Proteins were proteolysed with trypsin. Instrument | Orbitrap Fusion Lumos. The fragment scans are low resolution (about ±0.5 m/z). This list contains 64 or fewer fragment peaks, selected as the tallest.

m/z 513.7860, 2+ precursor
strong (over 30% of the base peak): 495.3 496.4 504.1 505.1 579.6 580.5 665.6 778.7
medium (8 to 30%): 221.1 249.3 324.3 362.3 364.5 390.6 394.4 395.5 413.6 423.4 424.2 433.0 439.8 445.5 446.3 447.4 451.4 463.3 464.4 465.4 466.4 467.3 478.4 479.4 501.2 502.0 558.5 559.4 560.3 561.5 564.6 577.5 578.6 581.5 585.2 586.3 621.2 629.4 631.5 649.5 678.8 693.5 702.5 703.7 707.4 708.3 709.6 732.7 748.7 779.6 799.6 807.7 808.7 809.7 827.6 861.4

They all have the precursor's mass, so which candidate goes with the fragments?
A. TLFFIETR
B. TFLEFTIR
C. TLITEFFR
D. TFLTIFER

D: TFLTIFER. Match counts for b and y ions: 3 for A, 5 for B, 2 for C and 7 for D.

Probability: 0.90
Assignments: 249.3 (b2) | 362.3 (b3) | 451.4 (y3) | 505.1 (precursor-H2O²⁺) | 558.5 (b5-H2O) | 564.6 (y4) | 665.6 (y5) | 778.7 (y6) | 779.6 (y6+i)